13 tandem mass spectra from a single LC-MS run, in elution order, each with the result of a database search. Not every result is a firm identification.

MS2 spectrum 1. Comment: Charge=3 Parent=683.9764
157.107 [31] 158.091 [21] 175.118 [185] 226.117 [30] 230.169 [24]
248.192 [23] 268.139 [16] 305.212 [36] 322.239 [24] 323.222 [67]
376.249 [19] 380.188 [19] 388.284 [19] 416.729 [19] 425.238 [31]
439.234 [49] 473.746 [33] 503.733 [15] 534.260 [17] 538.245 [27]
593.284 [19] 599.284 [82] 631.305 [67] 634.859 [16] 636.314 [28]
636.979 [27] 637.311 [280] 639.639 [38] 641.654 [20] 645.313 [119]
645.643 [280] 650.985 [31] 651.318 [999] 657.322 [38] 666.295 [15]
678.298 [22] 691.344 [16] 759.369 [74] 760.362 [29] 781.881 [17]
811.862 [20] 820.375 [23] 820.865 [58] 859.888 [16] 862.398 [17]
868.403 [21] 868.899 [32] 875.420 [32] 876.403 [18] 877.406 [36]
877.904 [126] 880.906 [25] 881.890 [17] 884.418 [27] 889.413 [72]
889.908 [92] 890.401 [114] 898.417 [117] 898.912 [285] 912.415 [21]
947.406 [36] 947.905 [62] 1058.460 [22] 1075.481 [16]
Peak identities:
y1+ +R	175.118
y6+	691.344
y7+ +E	820.375
y8++ +W	503.733
b1+ +(tmtpro)-A	376.249
b5++	439.234
y1-H2O+	157.107
y1-NH3+	158.091
y9-H3PO4+	1075.481
y9-H3PO4++	538.245
b6-H3PO4++	473.746
b8-H3PO4++	631.305
b13-H3PO4++	889.413
p-H3PO4+++	651.318
p-NH3+++	678.298
tag ion	305.212
b13-H3PO4++ 13C	889.908
b13-H3PO4++ 13C2	890.401
Best candidate: (tmtpro)-ASREES(ph)WESGRSER
Reliability: high
PTMs: a TMTpro tag on the N-terminus and phosphorylation on S6
Formula: C74[13C]7H130N25[15N]2O33P
Theoretical neutral mass: 2048.9238 Da
Share of listed intensity explained: 43%

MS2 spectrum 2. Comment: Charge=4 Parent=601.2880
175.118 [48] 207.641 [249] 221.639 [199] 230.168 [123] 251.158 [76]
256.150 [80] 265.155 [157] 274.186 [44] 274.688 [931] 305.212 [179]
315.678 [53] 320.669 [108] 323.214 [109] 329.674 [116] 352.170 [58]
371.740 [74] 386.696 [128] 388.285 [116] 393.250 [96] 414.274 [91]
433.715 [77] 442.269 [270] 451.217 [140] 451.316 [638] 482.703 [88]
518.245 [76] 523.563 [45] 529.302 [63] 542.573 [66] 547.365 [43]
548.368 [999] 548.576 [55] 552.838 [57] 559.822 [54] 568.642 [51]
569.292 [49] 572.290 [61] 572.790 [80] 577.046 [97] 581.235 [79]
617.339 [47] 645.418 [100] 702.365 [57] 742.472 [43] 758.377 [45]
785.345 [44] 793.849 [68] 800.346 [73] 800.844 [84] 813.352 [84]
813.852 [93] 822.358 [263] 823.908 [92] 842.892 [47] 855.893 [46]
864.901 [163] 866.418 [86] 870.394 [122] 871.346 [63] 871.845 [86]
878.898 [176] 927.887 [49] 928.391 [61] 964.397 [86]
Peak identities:
y1+ +K(tmtpro)	451.316
y2+ +P	548.368
y2++	274.688
y7++	559.822
y8++ +D	617.339
b1+ +(tmtpro)-H	442.269
b1++	221.639
b2+ +S	529.302
b2++	265.155
b3++ +E	329.674
b4++ +N	386.696
b5++ +E	451.217
b12++	871.346
b12+++	581.235
b13++ +L	927.887
y10-H3PO4++	702.365
y12-H3PO4++	823.908
b2-H2O++	256.150
b3-H2O++	320.669
b11-H3PO4++	793.849
b12-H3PO4++	822.358
b13-H3PO4++	878.898
a1+	414.274
tag ion	305.212
b12++ 13C	871.845
b13++ 13C	928.391
Best candidate: (tmtpro)-HSENETS(ph)DREDGLPK(tmtpro)
Reliability: moderate
Next best: (tmtpro)-HSENET(ph)SDREDGLPK(tmtpro), very low
The doubt is over which residue is modified.

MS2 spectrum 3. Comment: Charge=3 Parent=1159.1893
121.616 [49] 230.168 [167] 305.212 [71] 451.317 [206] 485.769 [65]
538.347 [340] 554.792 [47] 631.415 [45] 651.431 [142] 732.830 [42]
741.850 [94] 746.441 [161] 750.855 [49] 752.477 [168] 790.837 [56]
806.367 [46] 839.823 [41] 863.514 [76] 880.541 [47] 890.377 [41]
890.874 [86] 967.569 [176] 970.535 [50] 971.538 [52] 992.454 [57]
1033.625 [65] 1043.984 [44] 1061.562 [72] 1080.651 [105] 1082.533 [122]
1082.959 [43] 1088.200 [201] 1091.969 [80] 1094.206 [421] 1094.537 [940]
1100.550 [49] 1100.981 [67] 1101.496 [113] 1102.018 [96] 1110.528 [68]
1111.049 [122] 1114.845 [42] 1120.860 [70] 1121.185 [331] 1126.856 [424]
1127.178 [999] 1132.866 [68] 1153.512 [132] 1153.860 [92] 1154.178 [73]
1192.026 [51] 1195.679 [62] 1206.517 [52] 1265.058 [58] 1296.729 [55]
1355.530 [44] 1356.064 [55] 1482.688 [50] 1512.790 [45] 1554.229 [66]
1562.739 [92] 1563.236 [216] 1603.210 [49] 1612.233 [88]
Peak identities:
y1+ +K(tmtpro)	451.317
y2+ +S	538.347
y3+ +I	651.431
y4+ +T	752.477
y5+ +Q	880.541
y6+ +S	967.569
y7+ +L	1080.651
y8+ +D	1195.679
y9+ +T	1296.729
b3+ +(tmtpro)-GLR	631.415
b4+ +D	746.441
b6+ +SH	970.535
b6++	485.769
y5-NH3+	863.514
b10-H3PO4++	732.830
b13-H3PO4++	890.377
b17-H3PO4++	1091.969
p-NH3+++	1153.512
tag ion	305.212
b13-H3PO4++ 13C	890.874
b6+ 13C	971.538
Best candidate: (tmtpro)-GLRDSHS(ph)S(ph)EEDEASSQTDLSQTISK(tmtpro)
Reliability: high
Next best: (tmtpro)-GLRDSHSSEEDEAS(ph)S(ph)QTDLSQTISK(tmtpro), very low
The doubt is over which residue is modified.
PTMs: a TMTpro tag on the N-terminus, phosphorylation on S7, phosphorylation on S8 and a TMTpro tag on K25
Formula: C123[13C]14H227N35[15N]4O61P2
Theoretical neutral mass: 3474.5686 Da
Share of listed intensity explained: 27%

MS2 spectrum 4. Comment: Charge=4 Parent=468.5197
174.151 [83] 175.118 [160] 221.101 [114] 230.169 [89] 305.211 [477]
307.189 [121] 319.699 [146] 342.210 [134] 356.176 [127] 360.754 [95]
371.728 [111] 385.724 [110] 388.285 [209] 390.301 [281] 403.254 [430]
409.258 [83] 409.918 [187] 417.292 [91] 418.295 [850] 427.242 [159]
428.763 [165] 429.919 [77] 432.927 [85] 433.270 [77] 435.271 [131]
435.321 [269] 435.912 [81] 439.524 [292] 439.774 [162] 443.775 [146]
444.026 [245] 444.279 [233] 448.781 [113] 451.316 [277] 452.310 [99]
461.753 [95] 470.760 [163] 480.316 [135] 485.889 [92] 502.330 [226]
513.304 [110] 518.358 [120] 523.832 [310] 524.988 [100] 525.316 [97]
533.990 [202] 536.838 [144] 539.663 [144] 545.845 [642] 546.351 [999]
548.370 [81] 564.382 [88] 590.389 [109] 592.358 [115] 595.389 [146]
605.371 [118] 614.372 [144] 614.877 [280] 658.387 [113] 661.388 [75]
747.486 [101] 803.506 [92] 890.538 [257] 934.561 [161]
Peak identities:
y1+ +K(tmtpro)	451.316
y3++ +LR	360.754
y4++ +I	417.292
b1+ +(tmtpro)-L	418.295
b2+ +Q	546.351
b3++ +H	342.210
b4++ +S	385.724
y2-NH3+	590.389
y6-H3PO4++	502.330
y7-H3PO4++	545.845
y8-H3PO4++	614.372
b5-H3PO4++	427.242
b6-H3PO4++	470.760
a1+	390.301
a2+	518.358
p-H3PO4++++	444.026
tag ion	305.211
p-H3PO4++++ 13C	444.279
Best candidate: (tmtpro)-LQHST(ph)SILRK(tmtpro)
Reliability: moderate
Next best: (tmtpro)-LQHSTS(ph)ILRK(tmtpro), very low
The doubt is over which residue is modified.

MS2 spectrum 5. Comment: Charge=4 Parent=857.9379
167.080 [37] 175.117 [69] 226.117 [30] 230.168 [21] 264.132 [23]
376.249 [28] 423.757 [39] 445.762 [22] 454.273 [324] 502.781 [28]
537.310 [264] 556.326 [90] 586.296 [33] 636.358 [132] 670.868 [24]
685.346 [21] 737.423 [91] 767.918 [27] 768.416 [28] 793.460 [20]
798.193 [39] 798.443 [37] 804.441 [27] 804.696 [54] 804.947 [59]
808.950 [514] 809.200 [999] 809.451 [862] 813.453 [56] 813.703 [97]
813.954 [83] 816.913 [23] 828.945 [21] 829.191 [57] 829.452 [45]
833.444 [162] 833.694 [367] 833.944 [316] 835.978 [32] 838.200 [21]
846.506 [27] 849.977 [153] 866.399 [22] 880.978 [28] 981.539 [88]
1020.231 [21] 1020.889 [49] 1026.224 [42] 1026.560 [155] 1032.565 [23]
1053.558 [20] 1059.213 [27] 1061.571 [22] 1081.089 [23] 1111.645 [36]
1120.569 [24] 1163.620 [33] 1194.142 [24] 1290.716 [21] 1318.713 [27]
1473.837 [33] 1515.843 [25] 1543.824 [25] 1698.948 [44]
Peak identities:
y1+ +R	175.117
y8++	454.273
y10++ +PS(ph)	586.296
y12++ +PT	685.346
b1+ +(tmtpro)-A	376.249
b6+	846.506
b6++	423.757
b9+ +PPA	1111.645
b9++	556.326
b13+	1473.837
b13++	737.423
b15+ +PQ	1698.948
b15++	849.977
y7-NH3+	793.460
y8-NH3++	445.762
y10-H3PO4++	537.310
y12-H3PO4++	636.358
y15-H3PO4++	816.913
b18-H3PO4++	981.539
b20-H2O++	1120.569
p-H3PO4++++	833.444
p-H3PO4++++ 13C	833.694
p-H3PO4++++ 13C2	833.944
Best candidate: (tmtpro)-AATAARPPAPPPAPQPPS(ph)PTPS(ph)PPRPTLAR
Reliability: high
PTMs: a TMTpro tag on the N-terminus, phosphorylation on S18 and phosphorylation on S22
Formula: C141[13C]7H241N41[15N]2O46P2
Theoretical neutral mass: 3427.7492 Da
Share of listed intensity explained: 39%

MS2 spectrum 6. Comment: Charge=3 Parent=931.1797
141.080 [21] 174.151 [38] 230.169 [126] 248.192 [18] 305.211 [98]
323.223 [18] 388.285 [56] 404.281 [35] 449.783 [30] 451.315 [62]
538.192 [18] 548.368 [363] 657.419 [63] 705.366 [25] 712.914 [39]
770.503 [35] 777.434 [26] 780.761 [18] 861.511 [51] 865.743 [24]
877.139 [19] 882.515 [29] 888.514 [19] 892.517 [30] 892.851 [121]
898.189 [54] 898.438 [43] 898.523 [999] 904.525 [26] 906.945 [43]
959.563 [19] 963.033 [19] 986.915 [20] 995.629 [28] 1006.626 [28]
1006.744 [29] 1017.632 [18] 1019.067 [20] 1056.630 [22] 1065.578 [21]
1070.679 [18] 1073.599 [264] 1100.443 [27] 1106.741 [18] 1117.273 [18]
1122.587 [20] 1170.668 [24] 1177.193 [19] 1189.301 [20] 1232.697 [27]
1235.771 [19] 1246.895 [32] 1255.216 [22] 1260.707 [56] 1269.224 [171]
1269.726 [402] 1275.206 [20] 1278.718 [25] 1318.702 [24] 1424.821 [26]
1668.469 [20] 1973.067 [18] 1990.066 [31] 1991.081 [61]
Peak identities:
y1+ +K(tmtpro)	451.315
y2+ +P	548.368
y4+ +ND	777.434
y7+ +TNK(tmtpro)	1424.821
y7++	712.914
y13++	1019.067
y15+++ +LK(tmtpro)	861.511
b14++	1122.587
b3-H3PO4+	657.419
b4-H3PO4+	770.503
b5-H3PO4++	449.783
b7-H3PO4+	1056.630
b8-H3PO4+	1170.668
b9-H3PO4+	1269.726
b14-H3PO4++	1073.599
p-H3PO4+++	898.523
tag ion	305.211
Best candidate: (ac)-S(ph)LK(tmtpro)LQASNVTNK(tmtpro)NDPK(tmtpro)
Reliability: very high
PTMs: acetylation on the N-terminus, phosphorylation on S1, a TMTpro tag on K3, a TMTpro tag on K12 and a TMTpro tag on K16
Formula: C100[13C]21H207N26[15N]6O39P
Theoretical neutral mass: 2790.5462 Da
Share of listed intensity explained: 61%

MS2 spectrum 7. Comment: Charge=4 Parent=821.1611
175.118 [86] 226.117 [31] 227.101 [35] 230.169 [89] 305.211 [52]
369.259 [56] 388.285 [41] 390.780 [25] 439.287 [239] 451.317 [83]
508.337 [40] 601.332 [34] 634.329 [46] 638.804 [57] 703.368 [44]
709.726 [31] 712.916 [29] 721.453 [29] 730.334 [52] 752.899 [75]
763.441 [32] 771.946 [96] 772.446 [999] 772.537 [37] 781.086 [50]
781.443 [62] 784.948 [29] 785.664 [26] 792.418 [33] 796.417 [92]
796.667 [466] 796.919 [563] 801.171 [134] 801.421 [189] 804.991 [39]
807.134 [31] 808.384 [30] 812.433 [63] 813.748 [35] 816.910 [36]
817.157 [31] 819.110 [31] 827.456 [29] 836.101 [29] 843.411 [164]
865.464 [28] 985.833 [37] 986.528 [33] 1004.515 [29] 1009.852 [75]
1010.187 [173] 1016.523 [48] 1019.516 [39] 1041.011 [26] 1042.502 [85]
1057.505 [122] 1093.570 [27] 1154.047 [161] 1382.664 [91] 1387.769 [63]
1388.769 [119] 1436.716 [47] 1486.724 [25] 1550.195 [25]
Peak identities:
y1+ +R	175.118
y6+	730.334
y7+ +L	843.411
y9+ +VD	1057.505
y12+ +PID	1382.664
y19++	1041.011
y21++ +PE	1154.047
b1++ +(tmtpro)-K(tmtpro)	369.259
b5++	601.332
b17+++	813.748
b3-H3PO4++	439.287
p-H3PO4++++	796.667
p-NH3++++	816.910
tag ion	305.211
p-H3PO4++++ 13C	796.919
p-NH3++++ 13C	817.157
Best candidate: (tmtpro)-K(tmtpro)AS(ph)PEAASTPRDPIDVDLPEEAER
Reliability: high
PTMs: a TMTpro tag on the N-terminus, a TMTpro tag on K1 and phosphorylation on S3
Formula: C125[13C]14H228N33[15N]4O51P
Theoretical neutral mass: 3280.6474 Da
Share of listed intensity explained: 38%

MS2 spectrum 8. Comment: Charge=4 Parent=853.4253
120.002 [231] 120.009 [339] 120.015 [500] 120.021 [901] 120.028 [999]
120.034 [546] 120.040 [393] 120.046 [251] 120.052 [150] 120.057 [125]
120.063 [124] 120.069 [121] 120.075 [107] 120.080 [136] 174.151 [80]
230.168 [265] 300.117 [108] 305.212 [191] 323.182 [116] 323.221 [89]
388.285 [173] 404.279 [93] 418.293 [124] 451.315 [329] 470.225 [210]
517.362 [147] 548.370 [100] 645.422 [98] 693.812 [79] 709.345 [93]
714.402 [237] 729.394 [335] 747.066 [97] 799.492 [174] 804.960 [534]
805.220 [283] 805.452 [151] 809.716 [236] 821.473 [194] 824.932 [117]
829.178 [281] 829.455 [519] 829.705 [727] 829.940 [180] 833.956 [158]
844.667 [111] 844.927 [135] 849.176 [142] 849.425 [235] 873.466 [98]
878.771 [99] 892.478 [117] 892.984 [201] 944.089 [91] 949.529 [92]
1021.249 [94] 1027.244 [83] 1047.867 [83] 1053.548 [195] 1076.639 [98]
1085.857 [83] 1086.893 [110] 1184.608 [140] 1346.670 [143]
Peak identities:
y1+ +K(tmtpro)	451.315
y8++	714.402
y12++	892.478
b3-H2O++	323.182
p-NH3++++	849.176
tag ion	305.212
p-NH3++++ 13C	849.425
y12++ 13C	892.984
Best candidate: (tmtpro)-RDSLTS(ph)PEDELGAEVGDEAGDK(tmtpro)K(tmtpro)
Reliability: low
Next best: (tmtpro)-RDS(ph)LTSPEDELGAEVGDEAGDK(tmtpro)K(tmtpro), very low
The doubt is over which residue is modified.

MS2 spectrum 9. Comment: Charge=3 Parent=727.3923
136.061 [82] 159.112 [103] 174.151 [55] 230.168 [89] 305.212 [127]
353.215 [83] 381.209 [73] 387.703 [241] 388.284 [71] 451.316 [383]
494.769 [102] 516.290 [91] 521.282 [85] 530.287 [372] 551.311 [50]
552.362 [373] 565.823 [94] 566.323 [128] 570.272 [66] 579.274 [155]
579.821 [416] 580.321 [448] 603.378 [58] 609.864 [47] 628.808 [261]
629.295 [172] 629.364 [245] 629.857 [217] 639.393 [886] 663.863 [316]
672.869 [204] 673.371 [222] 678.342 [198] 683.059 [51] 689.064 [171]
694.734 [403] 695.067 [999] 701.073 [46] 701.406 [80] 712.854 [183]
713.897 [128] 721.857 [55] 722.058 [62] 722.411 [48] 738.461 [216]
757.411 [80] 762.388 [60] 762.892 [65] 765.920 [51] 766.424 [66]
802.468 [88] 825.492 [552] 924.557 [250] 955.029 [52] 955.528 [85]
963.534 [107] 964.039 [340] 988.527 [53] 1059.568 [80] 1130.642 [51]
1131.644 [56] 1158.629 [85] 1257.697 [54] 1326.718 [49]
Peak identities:
y1+ +K(tmtpro)	451.316
y2+ +T	552.362
y3+ +S	639.393
y4+ +V	738.461
y5+ +S	825.492
y6+ +V	924.557
b7++	579.274
b8++ +V	628.808
b9++ +V	678.342
b10++ +S	721.857
b4-H3PO4++	387.703
b6-H3PO4+	988.527
b6-H3PO4++	494.769
b7-H3PO4+	1059.568
b7-H3PO4++	530.287
b7-H2O++	570.272
b8-H3PO4+	1158.629
b8-H3PO4++	579.821
b9-H3PO4+	1257.697
b10-H3PO4++	672.869
b10-H2O++	712.854
b11-H2O++	762.388
b12-H3PO4++	765.920
p-H3PO4+++	694.734
tag ion	305.212
b8-H3PO4++ 13C	580.321
b10-H3PO4++ 13C	673.371
b11-H2O++ 13C	762.892
b12-H3PO4++ 13C	766.424
Best candidate: (tmtpro)-S(ph)REDLTAVVSVSTK(tmtpro)
Reliability: high
Next best: (tmtpro)-SREDLT(ph)AVVSVSTK(tmtpro), very low
The doubt is over which residue is modified.
PTMs: a TMTpro tag on the N-terminus, phosphorylation on S1 and a TMTpro tag on K14
Formula: C78[13C]14H161N20[15N]4O33P
Theoretical neutral mass: 2179.1747 Da
Share of listed intensity explained: 59%

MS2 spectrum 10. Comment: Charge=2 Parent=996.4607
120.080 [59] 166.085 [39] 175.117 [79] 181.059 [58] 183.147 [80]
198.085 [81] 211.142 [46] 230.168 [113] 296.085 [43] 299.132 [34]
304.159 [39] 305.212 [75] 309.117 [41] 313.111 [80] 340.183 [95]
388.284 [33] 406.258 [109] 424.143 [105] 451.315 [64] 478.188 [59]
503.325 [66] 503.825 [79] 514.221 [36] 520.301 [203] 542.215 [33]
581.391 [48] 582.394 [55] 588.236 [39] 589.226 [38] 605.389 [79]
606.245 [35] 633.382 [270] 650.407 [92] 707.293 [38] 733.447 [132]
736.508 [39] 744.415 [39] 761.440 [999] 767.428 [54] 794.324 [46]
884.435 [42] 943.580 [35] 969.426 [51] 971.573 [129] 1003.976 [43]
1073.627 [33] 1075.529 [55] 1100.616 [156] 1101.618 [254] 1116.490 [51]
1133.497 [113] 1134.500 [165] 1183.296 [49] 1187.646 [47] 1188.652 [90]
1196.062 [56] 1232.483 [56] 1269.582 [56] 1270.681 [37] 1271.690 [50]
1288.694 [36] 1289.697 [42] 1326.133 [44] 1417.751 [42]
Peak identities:
y1+ +F	166.085
b1+ +(tmtpro)-T	406.258
b2+ +N	520.301
b3+ +L	633.382
b4+ +Q	761.440
b6+ +PL	971.573
b7+ +E	1100.616
b8+ +S	1187.646
b9+ +T	1288.694
y4-H3PO4+	478.188
y5-H3PO4+	606.245
y6-H3PO4+	707.293
y7-H3PO4+	794.324
y10-H3PO4+	1133.497
b4-NH3+	744.415
b9-H2O+	1270.681
a3+	605.389
a4+	733.447
a6+	943.580
internal PL-CO	183.147
internal PL	211.142
internal PLE	340.183
imm(F)	120.080
tag ion	305.212
b9-H2O+ 13C	1271.690
b9+ 13C	1289.697
Best candidate: (tmtpro)-TNLQPLESTQS(ph)QDF
Reliability: very high
PTMs: a TMTpro tag on the N-terminus and phosphorylation on S11
Formula: C76[13C]7H132N19[15N]2O33P
Theoretical neutral mass: 1990.9210 Da
Share of listed intensity explained: 56%

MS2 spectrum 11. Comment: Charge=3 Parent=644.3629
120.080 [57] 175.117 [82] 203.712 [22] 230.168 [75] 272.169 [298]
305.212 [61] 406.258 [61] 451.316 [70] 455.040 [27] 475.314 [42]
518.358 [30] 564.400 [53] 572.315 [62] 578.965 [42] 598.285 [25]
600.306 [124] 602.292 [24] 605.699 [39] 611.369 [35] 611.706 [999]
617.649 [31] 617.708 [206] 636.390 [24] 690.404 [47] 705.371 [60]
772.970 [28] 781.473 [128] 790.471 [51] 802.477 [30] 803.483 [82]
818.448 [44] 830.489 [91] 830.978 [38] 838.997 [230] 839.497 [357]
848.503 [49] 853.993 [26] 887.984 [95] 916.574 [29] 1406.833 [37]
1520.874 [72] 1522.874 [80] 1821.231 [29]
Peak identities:
y1+ +R	175.117
y2+ +P	272.169
b1+ +(tmtpro)-T	406.258
b4+ +VAN	690.404
b5+ +L	803.483
b6+ +L	916.574
y10-NH3++	705.371
b10-H3PO4++	781.473
p-H3PO4+++	611.706
internal K(tmtpro)S(ph)	600.306
tag ion	305.212
Best candidate: (tmtpro)-TVANLLSGK(tmtpro)S(ph)PR
Reliability: high
Next best: (tmtpro)-TVANLLS(ph)GK(tmtpro)SPR, very low
The doubt is over which residue is modified.
PTMs: a TMTpro tag on the N-terminus, a TMTpro tag on K9 and phosphorylation on S10
Formula: C69[13C]14H146N19[15N]4O26P
Theoretical neutral mass: 1930.0898 Da
Share of listed intensity explained: 48%

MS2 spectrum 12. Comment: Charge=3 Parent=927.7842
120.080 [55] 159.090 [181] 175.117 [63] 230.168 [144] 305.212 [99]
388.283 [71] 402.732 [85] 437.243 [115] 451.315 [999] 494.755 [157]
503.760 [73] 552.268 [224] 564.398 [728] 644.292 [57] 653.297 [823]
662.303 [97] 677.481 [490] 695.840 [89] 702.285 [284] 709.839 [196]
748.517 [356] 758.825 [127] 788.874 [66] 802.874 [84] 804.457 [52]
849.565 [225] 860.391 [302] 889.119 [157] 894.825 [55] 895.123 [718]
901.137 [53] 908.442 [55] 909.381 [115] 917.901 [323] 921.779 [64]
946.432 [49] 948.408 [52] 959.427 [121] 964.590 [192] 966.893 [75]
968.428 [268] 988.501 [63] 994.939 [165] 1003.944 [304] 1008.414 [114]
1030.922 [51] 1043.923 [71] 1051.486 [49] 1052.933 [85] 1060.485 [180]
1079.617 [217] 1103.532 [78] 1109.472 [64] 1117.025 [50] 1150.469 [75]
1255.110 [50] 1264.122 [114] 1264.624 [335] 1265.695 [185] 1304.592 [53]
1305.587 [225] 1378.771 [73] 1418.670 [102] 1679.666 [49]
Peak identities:
y1+ +K(tmtpro)	451.315
y2+ +I	564.398
y3+ +L	677.481
y4+ +A	748.517
y5+ +T	849.565
y6+ +D	964.590
y7+ +D	1079.617
y8+ +W	1265.695
y9+ +I	1378.771
b5+	804.457
b5++	402.732
b10++	702.285
b11++ +I	758.825
b13++ +WD	909.381
b14++ +D	966.893
b16++ +TA	1052.933
b17++ +L	1109.472
b6-H3PO4++	437.243
b7-H3PO4+	988.501
b7-H3PO4++	494.755
b8-H3PO4+	1103.532
b8-H3PO4++	552.268
b10-H3PO4+	1305.587
b10-H3PO4++	653.297
b11-H3PO4+	1418.670
b11-H3PO4++	709.839
b12-H3PO4++	802.874
b13-H3PO4++	860.391
b14-H3PO4++	917.901
b15-H3PO4++	968.428
b15-H2O++	1008.414
b16-H3PO4++	1003.944
b16-H2O++	1043.923
b17-H3PO4++	1060.485
b18-H3PO4++	1117.025
p-H3PO4+++	895.123
p-H2O+++	921.779
imm(W)	159.090
tag ion	305.212
Best candidate: (tmtpro)-RGTGQS(ph)DDSDIWDDTALIK(tmtpro)
Reliability: very high
PTMs: a TMTpro tag on the N-terminus, phosphorylation on S6 and a TMTpro tag on K19
Formula: C103[13C]14H188N27[15N]4O44P
Theoretical neutral mass: 2780.3515 Da
Share of listed intensity explained: 81%

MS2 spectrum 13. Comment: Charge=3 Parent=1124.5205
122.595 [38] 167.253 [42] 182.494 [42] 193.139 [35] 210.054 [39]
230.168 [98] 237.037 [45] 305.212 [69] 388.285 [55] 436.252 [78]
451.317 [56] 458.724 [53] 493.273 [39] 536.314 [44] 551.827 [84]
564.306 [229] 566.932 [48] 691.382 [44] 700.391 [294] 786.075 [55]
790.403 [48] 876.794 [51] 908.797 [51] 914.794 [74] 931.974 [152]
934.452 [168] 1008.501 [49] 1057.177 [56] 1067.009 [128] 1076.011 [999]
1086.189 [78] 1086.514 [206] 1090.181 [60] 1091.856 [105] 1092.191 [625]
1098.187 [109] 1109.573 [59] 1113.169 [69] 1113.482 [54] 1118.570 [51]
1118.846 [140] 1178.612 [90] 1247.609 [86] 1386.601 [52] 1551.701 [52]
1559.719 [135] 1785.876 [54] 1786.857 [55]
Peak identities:
b1+ +(tmtpro)-M	436.252
b2+ +G	493.273
b3+ +A	564.306
b5+ +PE	790.403
b7+ +SG	934.452
b9+ +LA	1118.570
b10+ +E	1247.609
b14+	1785.876
b15++ +K(tmtpro)	1109.573
a3+	536.314
p-H3PO4+++	1091.856
p-NH3+++	1118.846
tag ion	305.212
Best candidate: (tmtpro)-MGAPESGLAEYLFDK(tmtpro)HTLGDS(ph)DNES
Reliability: low
Next best: (tmtpro)-MGAPESGLAEYLFDK(tmtpro)HT(ph)LGDSDNES, very low
The doubt is over which residue is modified.

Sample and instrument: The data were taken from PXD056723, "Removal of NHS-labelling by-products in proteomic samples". Species in the dataset: Homo sapiens and Bos taurus. Recorded for this sample: strain: Expi293; material: cell line tryptic peptides; treatment: pooled quench conditions; extract: phosphopeptide enriched (Zr IMAC); pooled channels: Tris, hydroxylamine, methylamine quench. Digestion was done with trypsin. Acquired on Orbitrap Ascend with HCD.